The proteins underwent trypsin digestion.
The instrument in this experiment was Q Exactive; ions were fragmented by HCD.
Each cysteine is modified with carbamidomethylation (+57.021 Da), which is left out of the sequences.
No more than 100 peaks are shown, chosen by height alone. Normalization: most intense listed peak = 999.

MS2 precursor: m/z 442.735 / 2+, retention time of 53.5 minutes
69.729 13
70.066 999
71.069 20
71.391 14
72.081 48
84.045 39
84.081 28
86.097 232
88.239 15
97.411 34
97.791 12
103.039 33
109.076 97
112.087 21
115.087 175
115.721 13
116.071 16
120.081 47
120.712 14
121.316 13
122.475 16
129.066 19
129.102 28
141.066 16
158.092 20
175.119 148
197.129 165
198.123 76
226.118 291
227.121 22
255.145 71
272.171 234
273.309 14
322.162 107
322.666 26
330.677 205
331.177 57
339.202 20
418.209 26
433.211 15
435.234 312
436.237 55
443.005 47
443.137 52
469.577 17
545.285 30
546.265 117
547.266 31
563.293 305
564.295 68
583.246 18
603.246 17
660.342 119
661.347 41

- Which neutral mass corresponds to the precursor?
  Neutral mass: 883.455 Da; formula: (m/z − 1.00728) × 2.

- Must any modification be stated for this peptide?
  Yes, namely cyclisation to pyroglutamate on the N-terminus.

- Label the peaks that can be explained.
  175.119 -> y1; 272.171 -> y2; 435.234 -> y3; 563.293 -> y4; 660.342 -> y5; 330.677 -> y5++; 158.092 -> y1-NH3; 255.145 -> y2-NH3; 418.209 -> y3-NH3; 545.285 -> y4-H2O; 546.265 -> y4-NH3; 322.162 -> y5-NH3++; 433.211 -> b4-NH3; 84.045 -> a1; 197.129 -> a2; 198.123 -> internal-PQ-CO; 226.118 -> internal-PQ; 339.202 -> internal-LPQ; 70.066 -> immonium P; 86.097 -> immonium L/I; 112.087 -> immonium R-NH3; 71.069 -> immonium P iso1; 227.121 -> internal-PQ iso1; 322.666 -> y5-NH3++ iso1; 331.177 -> y5++ iso1; 436.237 -> y3 iso1; 547.266 -> y4-NH3 iso1; 564.295 -> y4 iso1; 661.347 -> y5 iso1

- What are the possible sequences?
  (-17.03)-QLPQYPR 0.99

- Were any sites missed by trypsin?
  No site was missed.

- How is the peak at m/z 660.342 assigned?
  The peak at m/z 660.342 is the ion y5, which here means the last 5 residues (PQYPR), charge 1+.